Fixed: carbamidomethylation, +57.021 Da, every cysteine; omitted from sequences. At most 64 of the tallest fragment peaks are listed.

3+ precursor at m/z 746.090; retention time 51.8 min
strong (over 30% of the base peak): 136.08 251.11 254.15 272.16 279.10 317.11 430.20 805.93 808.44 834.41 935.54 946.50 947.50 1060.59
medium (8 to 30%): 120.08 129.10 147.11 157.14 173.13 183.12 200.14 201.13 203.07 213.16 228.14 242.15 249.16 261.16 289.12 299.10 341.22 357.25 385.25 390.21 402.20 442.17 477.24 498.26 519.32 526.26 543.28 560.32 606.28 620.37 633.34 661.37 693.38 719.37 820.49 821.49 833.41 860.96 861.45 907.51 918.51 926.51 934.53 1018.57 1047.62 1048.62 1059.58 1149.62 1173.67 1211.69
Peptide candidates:
* ISAILQPQHVNQVFTGIGASR (secure, 99%)
Mods: none
Molecular formula: C99H162N30O29
Calculated monoisotopic mass: 2235.2124 Da
Intensity explained: 30%
Bonds covered: 11 of 20
From protein: 2-dehydro-3-deoxy-phosphogluconate aldolase (dgaF, A0A1D2LSL6)
Location: 83-103
Order taken from the database: I1-S2, L5-Q6, P7-Q8, H9-V10, N11-Q12, G16-I17, G18-R21
Matched peaks:
ion	m/z
imm. F	120.08
a2	173.13
b2-H2O	183.12
b2	201.13
int(GIG)	228.14
int(IGA)	242.15
b3-H2O	254.15
b3	272.16
a4	357.25
b4	385.25
y4	390.21
y6	560.32
y7	661.37
y13++	693.38
y15++	805.93
y8	808.44
y16-H2O++	860.96
y16-NH3++	861.45
y9	907.51
y17++	926.51
y19++	1018.57
y11	1149.62

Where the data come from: Conditions of this sample: material: bacterial cells; medium: meat simulation medium; time: exponential growth phase. Cleaved with trypsin. These are HCD spectra acquired on Q Exactive HF-X.